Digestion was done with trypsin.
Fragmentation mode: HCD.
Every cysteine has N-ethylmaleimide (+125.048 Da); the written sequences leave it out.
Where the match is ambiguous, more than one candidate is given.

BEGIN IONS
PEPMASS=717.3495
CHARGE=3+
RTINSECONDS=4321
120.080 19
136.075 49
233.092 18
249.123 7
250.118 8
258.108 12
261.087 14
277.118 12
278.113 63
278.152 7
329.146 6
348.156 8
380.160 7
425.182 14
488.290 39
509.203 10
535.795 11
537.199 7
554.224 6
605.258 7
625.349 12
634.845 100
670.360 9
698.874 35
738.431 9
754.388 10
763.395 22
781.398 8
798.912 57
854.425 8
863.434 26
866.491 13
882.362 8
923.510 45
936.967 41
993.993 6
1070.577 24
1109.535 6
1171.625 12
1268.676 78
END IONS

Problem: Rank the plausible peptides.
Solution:
1) YNFEAEGAPTFGGALHPLMK, probability 99%

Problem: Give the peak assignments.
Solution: 278.15 -> y2 | 488.29 -> y4 | 625.35 -> y5 | 738.43 -> y6 | 866.49 -> y8 | 923.51 -> y9 | 1070.58 -> y10 | 535.80 -> y10(2+) | 1171.63 -> y11 | 1268.68 -> y12 | 634.85 -> y12(2+) | 670.36 -> y13(2+) | 698.87 -> y14(2+) | 763.40 -> y15(2+) | 798.91 -> y16(2+) | 863.43 -> y17(2+) | 993.99 -> y19(2+) | 278.11 -> b2 | 425.18 -> b3 | 554.22 -> b4 | 882.36 -> b8 | 754.39 -> y15-H2O(2+) | 854.43 -> y17-H2O(2+) | 261.09 -> b2-NH3 | 537.20 -> b4-NH3 | 250.12 -> a2 | 249.12 -> int. TF | 258.11 -> int. AEG | 277.12 -> int. FE | 329.15 -> int. AEGA | 348.16 -> int. FEA | 120.08 -> imm F | 136.08 -> imm Y

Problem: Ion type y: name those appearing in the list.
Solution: y2, y4, y5, y6, y8, y9, y10, y11, y12, y13, y14, y15, y16, y17 and y19.

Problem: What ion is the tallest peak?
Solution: m/z 634.845, ion y12(2+), the last 12 residues (PTFGGALHPLMK), charge 2+.